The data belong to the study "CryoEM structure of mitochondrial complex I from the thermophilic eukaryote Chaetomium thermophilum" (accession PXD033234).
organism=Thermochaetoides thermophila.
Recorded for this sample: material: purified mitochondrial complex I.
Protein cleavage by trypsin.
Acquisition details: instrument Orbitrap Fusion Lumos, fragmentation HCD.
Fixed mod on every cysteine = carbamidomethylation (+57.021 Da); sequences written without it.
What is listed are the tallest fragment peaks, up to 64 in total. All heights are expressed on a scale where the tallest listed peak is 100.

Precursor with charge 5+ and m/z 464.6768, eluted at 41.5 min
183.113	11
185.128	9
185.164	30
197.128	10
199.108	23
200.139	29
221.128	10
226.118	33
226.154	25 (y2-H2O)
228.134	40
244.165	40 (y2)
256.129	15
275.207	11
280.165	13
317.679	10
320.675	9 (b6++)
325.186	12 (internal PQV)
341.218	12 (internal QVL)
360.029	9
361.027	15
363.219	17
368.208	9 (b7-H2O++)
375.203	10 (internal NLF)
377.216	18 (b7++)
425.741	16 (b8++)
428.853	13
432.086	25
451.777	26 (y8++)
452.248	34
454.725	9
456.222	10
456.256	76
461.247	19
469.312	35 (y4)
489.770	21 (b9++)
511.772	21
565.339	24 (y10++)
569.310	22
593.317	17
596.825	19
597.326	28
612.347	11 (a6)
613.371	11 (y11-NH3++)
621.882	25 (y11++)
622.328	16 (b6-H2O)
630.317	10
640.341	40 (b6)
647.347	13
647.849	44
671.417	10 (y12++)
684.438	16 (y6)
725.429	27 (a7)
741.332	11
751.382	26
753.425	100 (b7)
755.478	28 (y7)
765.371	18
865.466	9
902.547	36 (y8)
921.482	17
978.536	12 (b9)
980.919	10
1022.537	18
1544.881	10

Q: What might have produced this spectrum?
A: LGRPESLPQVLNLFASKPKPK (98%)

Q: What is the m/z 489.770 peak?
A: The ion observed at m/z 489.770 is b9++. It represents the first 9 residues (LGRPESLPQ), charge 2+.

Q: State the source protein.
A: Uncharacterized protein (CTHT_0060050, G0SEX6, Chaetomium thermophilum), residues 199 to 219.